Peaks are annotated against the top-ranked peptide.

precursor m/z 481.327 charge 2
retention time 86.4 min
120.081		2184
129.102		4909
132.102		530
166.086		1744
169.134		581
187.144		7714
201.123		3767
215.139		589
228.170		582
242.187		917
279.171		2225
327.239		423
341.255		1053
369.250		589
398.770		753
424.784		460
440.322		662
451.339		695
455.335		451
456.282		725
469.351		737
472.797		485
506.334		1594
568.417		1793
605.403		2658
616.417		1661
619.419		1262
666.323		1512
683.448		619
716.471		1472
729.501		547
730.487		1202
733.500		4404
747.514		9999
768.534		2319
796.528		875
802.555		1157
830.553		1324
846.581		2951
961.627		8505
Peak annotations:
y6 747.51
a2 187.14
y2 279.17
F immonium 120.08
y4 506.33
b7 830.55
y5 619.42
y6-NH3 730.49
a7 802.56
internal LKV 341.26
internal KLKV 469.35
b2 215.14
y1 132.10
Peptide call: TIKLKVFL
Certainty: very strong
Modified residues: none; Calculated monoisotopic mass: 960.6372 Da; Intensity explained: 40%; Bonds covered: 5 of 7; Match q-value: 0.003; From protein: AP-1 complex subunit mu-2 (AP1M2, Q9Y6Q5); Organism: Homo sapiens; Neutral mass: 960.639 Da; Residues the ladder does not order: T1-I2, K5-V6

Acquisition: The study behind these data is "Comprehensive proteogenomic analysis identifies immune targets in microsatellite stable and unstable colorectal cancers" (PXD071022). This sample is of Homo sapiens origin. Experimental condition: material: primary tumor tissue (colon); clinical group: colorectal adenocarcinoma; extract: HLA class I peptides (W6/32 immunoprecipitation). Keep in mind that nobody digested this sample with a protease before measuring it. Note that the instrument was Orbitrap Ascend.